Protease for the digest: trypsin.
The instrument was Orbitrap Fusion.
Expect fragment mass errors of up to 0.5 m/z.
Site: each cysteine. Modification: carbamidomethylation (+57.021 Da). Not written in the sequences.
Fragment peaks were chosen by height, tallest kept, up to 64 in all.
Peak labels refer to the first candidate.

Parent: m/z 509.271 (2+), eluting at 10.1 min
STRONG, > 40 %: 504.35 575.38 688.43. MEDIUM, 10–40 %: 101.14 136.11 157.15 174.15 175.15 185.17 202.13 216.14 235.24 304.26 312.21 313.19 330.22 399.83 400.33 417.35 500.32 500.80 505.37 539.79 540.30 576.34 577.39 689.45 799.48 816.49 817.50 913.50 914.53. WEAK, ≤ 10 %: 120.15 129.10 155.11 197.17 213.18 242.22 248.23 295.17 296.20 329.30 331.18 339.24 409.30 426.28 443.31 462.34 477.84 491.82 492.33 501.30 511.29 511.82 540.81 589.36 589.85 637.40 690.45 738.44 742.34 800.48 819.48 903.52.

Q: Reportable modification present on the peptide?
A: No, there is none to report.

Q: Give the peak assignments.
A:
y1 +R: 175.15
y2 +E: 304.26
y3 +I: 417.35
y4 +S: 504.35
y5 +A: 575.38
y6 +L: 688.43
y7 +Q: 816.49
y8 +S: 903.52
b2 +NS: 202.13
b3 +Q: 330.22
b4 +L: 443.31
y1-H2O: 157.15
y7-NH3: 799.48
b2-NH3: 185.17
b3-H2O: 312.21
b4-NH3: 426.28
a2: 174.15
parent-H2O²⁺: 500.32
y4 isotope: 505.37
y5 isotope: 576.34
y6 isotope: 689.45
y7-NH3 isotope: 800.48
y7 isotope: 817.50

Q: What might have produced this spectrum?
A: NSQLASIER
Confidence in the match: 0.99

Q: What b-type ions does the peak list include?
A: b2, b3 and b4.

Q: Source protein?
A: ATPase V (Nmar_0503, A9A1Y6), residues 72 to 80.

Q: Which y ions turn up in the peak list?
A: y1, y2, y3, y4, y5, y6, y7 and y8.

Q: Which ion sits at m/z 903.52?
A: The ion y8 accounts for m/z 903.52: the last 8 residues (SQLASIER), charge 1+.